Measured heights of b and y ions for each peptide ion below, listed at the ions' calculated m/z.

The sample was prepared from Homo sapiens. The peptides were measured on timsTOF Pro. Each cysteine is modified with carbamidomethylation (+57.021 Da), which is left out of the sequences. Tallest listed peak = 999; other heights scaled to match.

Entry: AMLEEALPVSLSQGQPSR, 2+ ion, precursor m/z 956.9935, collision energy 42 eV
[359.204, 838] <y3>
[544.284, 358] <y5>
[574.254, 206] <b5>
[645.291, 646] <b6>
[758.375, 431] <b7>
[759.374, 328] <y7>
[872.458, 44] <y8>
[954.496, 269] <b9>
[959.490, 578] <y9>
[1041.529, 358] <b10>
[1058.559, 407] <y10>
[1155.612, 999] <y11>
[1268.696, 685] <y12>

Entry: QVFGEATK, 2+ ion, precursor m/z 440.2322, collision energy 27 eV
[228.134, 139] <b2>
[248.160, 312] <y2>
[319.198, 274] <y3>
[432.224, 9] <b4>
[448.240, 174] <y4>
[505.262, 887] <y5>
[561.267, 37] <b5>
[632.304, 58] <b6>
[652.330, 999] <y6>
[733.352, 74] <b7>
[751.398, 242] <y7>

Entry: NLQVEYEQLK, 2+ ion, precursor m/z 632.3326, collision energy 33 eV
[228.134, 483] <b2>
[356.193, 467] <b3>
[388.255, 542] <y3>
[517.298, 478] <y4>
[680.361, 532] <y5>
[809.404, 999] <y6>
[908.472, 575] <y7>
[1036.531, 424] <y8>
[1149.615, 328] <y9>

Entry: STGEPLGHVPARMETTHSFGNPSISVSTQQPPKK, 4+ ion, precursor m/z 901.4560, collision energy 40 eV
[469.313, 417] <y4>
[597.372, 739] <y5>
[725.430, 346] <y6>
[779.368, 464] <b8>
[826.478, 826] <y7>
[878.437, 220] <b9>
[901.436, 716] <b17²⁺>
[901.476, 999] <y17²⁺>
[913.510, 401] <y8>
[1012.579, 574] <y9>
[1099.611, 299] <y10>
[1104.019, 739] <b21²⁺>
[1212.695, 503] <y11>